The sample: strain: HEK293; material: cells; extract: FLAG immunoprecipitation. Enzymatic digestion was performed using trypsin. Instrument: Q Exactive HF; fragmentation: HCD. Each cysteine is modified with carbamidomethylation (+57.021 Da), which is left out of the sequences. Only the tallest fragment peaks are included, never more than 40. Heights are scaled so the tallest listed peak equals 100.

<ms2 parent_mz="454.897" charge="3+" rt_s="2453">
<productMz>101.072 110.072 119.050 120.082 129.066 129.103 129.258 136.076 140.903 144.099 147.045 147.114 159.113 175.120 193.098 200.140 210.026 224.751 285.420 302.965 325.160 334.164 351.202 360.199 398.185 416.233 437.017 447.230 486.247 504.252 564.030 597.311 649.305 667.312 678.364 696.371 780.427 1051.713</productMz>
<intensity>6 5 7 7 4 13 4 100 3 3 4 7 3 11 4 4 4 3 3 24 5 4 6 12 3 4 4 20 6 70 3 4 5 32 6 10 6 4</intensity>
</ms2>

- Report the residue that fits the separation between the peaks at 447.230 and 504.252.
  The gap is 57.022, which matches glycine (G), residue mass 57.021.

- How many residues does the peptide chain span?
  Length: 12 residues.

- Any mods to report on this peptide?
  Negative.

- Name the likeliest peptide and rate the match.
  AKFYSVYGSGQR
Certainty: confident, 99%

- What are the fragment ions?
  175.120 → y1
360.199 → y3
447.230 → y4
504.252 → y5
667.312 → y6
334.164 → y6(2+)
200.140 → b2
597.311 → b5
696.371 → b6
486.247 → y5-H2O
649.305 → y6-H2O
325.160 → y6-H2O(2+)
678.364 → b6-H2O
101.072 → imm. Q
120.082 → imm. F
136.076 → imm. Y

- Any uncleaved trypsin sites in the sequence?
  1 skipped, after K2.